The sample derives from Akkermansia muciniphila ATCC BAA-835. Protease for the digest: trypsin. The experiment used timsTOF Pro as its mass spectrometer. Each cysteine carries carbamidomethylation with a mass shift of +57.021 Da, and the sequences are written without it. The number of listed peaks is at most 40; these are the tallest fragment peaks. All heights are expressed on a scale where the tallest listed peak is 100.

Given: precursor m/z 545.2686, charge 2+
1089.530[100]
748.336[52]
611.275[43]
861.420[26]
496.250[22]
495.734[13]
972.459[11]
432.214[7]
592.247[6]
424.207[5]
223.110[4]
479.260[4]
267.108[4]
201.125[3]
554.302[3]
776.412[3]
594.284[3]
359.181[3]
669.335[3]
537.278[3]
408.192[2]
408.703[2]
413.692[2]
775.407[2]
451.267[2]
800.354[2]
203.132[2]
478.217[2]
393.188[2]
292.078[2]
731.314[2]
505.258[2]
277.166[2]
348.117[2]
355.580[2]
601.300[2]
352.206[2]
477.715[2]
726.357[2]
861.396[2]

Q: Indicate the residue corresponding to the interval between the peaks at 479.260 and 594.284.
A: Difference 115.024, in line with aspartate (D) (residue mass 115.027).

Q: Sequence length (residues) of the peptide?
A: Residue count: 9.

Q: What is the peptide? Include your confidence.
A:
#1 VEIHDSYAR (0.99)

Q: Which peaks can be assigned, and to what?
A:
a2	201.125
b7-18^2	413.692
a4	451.267
b4	479.260
y8^2	495.734
y4	496.250
b5	594.284
y5	611.275
y6-17	731.314
y6	748.336
y7	861.420
y8-18	972.459
precursor	1089.530

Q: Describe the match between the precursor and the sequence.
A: The calculated m/z is 545.2698, so the error is -2.2 ppm.

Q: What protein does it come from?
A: SAM-dependent methyltransferase (Amuc_2151, B2UPT1), residues 205 to 213.